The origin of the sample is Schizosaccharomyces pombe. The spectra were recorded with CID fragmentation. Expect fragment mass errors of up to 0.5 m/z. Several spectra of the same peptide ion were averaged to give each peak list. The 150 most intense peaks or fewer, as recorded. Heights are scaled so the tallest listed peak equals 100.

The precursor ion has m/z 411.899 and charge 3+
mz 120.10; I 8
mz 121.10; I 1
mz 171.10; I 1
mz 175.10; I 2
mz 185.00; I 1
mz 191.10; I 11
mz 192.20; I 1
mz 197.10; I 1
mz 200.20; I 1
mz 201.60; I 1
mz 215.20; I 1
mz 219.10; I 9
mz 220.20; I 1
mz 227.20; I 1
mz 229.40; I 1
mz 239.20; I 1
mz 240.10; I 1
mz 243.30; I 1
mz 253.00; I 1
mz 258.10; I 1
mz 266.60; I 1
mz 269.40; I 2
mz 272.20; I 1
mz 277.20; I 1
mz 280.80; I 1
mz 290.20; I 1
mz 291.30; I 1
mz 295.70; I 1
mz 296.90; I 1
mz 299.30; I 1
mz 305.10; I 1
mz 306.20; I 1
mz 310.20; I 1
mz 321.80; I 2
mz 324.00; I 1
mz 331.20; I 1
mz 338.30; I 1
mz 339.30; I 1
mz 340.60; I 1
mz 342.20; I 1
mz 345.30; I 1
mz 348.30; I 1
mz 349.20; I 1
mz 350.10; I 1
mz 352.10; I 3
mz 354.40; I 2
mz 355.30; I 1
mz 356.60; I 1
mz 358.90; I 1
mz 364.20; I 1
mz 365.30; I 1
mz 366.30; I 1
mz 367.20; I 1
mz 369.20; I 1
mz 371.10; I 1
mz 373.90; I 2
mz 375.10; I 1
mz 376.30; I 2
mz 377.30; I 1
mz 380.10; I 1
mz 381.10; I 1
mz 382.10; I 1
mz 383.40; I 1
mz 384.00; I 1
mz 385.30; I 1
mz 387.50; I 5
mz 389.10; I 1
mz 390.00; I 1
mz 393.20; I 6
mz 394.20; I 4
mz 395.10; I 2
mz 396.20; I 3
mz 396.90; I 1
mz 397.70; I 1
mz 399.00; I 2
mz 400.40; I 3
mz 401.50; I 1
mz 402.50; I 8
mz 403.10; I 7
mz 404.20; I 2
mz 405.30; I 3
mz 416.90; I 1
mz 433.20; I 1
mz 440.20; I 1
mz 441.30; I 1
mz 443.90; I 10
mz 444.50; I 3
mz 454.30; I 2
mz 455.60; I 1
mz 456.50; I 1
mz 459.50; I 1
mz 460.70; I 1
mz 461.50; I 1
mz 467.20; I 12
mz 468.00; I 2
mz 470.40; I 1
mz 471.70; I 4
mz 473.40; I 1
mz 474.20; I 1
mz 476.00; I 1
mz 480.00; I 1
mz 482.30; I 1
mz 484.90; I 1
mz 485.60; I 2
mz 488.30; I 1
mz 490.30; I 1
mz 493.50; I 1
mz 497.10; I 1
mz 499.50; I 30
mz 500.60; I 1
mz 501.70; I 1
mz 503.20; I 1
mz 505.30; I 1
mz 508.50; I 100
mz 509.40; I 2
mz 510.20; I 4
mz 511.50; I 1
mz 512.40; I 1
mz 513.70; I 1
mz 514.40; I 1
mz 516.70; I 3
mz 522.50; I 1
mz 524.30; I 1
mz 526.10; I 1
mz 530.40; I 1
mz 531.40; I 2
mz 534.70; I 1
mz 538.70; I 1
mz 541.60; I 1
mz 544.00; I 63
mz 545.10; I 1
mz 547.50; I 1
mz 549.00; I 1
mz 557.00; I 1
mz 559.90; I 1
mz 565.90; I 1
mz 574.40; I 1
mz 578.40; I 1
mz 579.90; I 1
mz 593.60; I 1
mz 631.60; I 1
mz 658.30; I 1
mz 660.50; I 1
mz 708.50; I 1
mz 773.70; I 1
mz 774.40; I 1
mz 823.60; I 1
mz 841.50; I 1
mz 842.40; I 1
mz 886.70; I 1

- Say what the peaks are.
  y1 +R at 175.10 | y3 +ID at 403.10 | y6++ +IEK at 387.50 | y7++ +L at 443.90 | y8++ +E at 508.50 | y9++ +A at 544.00 | b2 +FA at 219.10 | b6++ at 352.10 | y8-H2O++ at 499.50 | a2 at 191.10 | y3 iso1 at 404.20

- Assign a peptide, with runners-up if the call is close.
  FAELIEKIDR
Estimated confidence: 99%